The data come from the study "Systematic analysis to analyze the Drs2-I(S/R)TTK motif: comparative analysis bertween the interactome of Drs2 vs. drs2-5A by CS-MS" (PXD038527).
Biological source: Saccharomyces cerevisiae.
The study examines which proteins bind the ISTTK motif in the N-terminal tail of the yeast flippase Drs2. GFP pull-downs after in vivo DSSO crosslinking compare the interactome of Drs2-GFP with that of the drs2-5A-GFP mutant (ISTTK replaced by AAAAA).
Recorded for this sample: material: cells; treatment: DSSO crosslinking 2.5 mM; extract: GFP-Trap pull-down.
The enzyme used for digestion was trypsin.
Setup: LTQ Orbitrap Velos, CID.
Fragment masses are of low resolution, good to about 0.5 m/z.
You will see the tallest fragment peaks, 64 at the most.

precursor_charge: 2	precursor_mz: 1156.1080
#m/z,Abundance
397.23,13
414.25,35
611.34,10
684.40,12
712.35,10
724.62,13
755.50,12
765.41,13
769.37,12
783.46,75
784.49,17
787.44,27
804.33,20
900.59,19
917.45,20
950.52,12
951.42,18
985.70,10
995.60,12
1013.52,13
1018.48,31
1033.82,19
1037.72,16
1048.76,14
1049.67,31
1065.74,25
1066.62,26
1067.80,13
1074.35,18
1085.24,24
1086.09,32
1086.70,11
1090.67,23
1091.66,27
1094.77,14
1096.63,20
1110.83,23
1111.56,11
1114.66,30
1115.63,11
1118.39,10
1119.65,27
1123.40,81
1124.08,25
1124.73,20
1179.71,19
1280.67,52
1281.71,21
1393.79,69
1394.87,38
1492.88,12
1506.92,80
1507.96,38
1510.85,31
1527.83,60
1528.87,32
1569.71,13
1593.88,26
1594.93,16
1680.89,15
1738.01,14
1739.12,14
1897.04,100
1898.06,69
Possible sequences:
  VKSEEPIPADTIILSSSEPEGL | very likely
Mods: none
Molecular formula: C101H167N23O38
Mass error: +7.4 ppm
Share of listed intensity explained: 46%
Organism: Saccharomyces cerevisiae
Cleavage: one end was not made by the enzyme
Order not fixed by the main ion series: V1-I7, P8-A9, T11-I12, S17-E18, P19-G21
Peak annotations: y4-H2O = 397.23 | a7 = 755.50 | b7-H2O = 765.41 | b7 = 783.46 | b7 iso1 = 784.49 | y8-H2O = 787.44 | b9 = 951.42 | y10-H2O = 1013.52 | b10 = 1066.62 | b10 iso1 = 1067.80 | b21++ = 1090.67 | b12 = 1280.67 | b12 iso1 = 1281.71 | b13 = 1393.79 | b13 iso1 = 1394.87 | b14 = 1506.92 | b14 iso1 = 1507.96 | b15 = 1593.88 | b15 iso1 = 1594.93 | b16 = 1680.89 | b18 = 1897.04 | b18 iso1 = 1898.06